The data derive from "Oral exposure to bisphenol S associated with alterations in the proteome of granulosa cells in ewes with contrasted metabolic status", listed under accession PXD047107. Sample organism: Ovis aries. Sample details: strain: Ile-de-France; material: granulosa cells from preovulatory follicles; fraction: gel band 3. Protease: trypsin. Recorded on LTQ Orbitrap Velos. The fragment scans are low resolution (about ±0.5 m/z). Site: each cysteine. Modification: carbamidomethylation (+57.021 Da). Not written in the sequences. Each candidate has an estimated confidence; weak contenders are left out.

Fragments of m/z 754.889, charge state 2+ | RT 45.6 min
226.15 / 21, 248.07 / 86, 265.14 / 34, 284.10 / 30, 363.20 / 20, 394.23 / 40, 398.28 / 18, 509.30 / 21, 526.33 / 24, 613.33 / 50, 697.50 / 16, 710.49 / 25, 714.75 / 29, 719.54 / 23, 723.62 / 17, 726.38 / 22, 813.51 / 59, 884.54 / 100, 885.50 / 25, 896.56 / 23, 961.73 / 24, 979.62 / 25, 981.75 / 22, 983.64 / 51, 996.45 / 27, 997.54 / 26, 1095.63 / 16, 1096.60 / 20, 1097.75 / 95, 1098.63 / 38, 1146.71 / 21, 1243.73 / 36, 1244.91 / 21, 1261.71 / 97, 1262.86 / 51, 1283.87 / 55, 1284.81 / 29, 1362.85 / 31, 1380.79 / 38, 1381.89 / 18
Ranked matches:
1. KPWNVASLSYDTK (prob. 99%)
Modified residues: none | Chemical formula: C69H105N17O21 | Intensity explained: 77% | Bonds covered: 11 of 12 | Observed mass: 1507.763 Da
Interpreted peaks:
884.54 y8
1261.71 b11
1097.75 y10
248.07 y2
813.51 y7
1283.87 y11
983.64 y9
1262.86 b11 iso1
613.33 y5
394.23 b3-H2O
1098.63 y10 iso1
1380.79 y12
1243.73 b11-H2O
1362.85 b12
1284.81 y11 iso1
885.50 y8 iso1
526.33 y4 or b4
896.56 b8
726.38 y6
509.30 y4-NH3 or b4-NH3
1244.91 b11-H2O iso1
226.15 b2
1146.71 b10
363.20 y3
398.28 y7-H2O++
1381.89 y12 iso1